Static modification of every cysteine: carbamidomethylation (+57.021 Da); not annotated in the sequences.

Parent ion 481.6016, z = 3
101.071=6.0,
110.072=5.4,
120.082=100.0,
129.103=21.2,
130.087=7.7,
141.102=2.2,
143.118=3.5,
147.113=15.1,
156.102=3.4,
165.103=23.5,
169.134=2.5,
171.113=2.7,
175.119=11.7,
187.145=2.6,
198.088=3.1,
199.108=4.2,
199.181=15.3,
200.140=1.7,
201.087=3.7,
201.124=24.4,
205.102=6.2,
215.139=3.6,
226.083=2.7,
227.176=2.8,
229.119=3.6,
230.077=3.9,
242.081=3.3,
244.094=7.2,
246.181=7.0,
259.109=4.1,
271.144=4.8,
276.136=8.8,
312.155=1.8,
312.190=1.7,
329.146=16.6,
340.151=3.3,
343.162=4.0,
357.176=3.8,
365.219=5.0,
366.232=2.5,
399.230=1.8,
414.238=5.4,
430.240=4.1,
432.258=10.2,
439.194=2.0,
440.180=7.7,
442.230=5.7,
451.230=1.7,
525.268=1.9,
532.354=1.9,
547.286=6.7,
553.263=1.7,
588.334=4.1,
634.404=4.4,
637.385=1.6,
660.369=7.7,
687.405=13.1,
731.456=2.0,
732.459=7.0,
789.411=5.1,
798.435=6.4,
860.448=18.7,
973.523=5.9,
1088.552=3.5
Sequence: LLQDIAEIDKER
Conf.: near certain, 99%
Other contenders: none
Molecular formula: C62H107N17O22
Calculated monoisotopic mass: 1441.7777 Da
Cleavages seen: 9 of 11
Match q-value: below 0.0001
Observed mass: 1441.783 Da
Residues the ladder does not order: K10-E11
Peaks accounted for:
101.071=6.0 (Imm-Q),
110.072=5.4 (n/a),
120.082=100.0 (n/a),
129.103=21.2 (n/a),
130.087=7.7 (n/a),
141.102=2.2 (n/a),
143.118=3.5 (n/a),
147.113=15.1 (n/a),
156.102=3.4 (n/a),
165.103=23.5 (n/a),
169.134=2.5 (n/a),
171.113=2.7 (n/a),
175.119=11.7 (y1),
187.145=2.6 (n/a),
198.088=3.1 (n/a),
199.108=4.2 (n/a),
199.181=15.3 (a2),
200.140=1.7 (n/a),
201.087=3.7 (n/a),
201.124=24.4 (n/a),
205.102=6.2 (n/a),
215.139=3.6 (n/a),
226.083=2.7 (n/a),
227.176=2.8 (b2),
229.119=3.6 (n/a),
230.077=3.9 (n/a),
242.081=3.3 (n/a),
244.094=7.2 (n/a),
246.181=7.0 (n/a),
259.109=4.1 (n/a),
271.144=4.8 (n/a),
276.136=8.8 (n/a),
312.155=1.8 (n/a),
312.190=1.7 (n/a),
329.146=16.6 (n/a),
340.151=3.3 (n/a),
343.162=4.0 (n/a),
357.176=3.8 (n/a),
365.219=5.0 (n/a),
366.232=2.5 (n/a),
399.230=1.8 (n/a),
414.238=5.4 (n/a),
430.240=4.1 (n/a),
432.258=10.2 (y3),
439.194=2.0 (n/a),
440.180=7.7 (n/a),
442.230=5.7 (n/a),
451.230=1.7 (n/a),
525.268=1.9 (n/a),
532.354=1.9 (n/a),
547.286=6.7 (y4),
553.263=1.7 (n/a),
588.334=4.1 (n/a),
634.404=4.4 (n/a),
637.385=1.6 (n/a),
660.369=7.7 (y5),
687.405=13.1 (n/a),
731.456=2.0 (n/a),
732.459=7.0 (n/a),
789.411=5.1 (y6),
798.435=6.4 (n/a),
860.448=18.7 (y7),
973.523=5.9 (y8),
1088.552=3.5 (y9)

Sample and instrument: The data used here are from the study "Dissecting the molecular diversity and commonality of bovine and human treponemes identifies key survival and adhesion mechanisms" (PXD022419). Experimental condition: material: cell pellet. Proteins were subjected to digestion with trypsin. Which instrument? Q Exactive.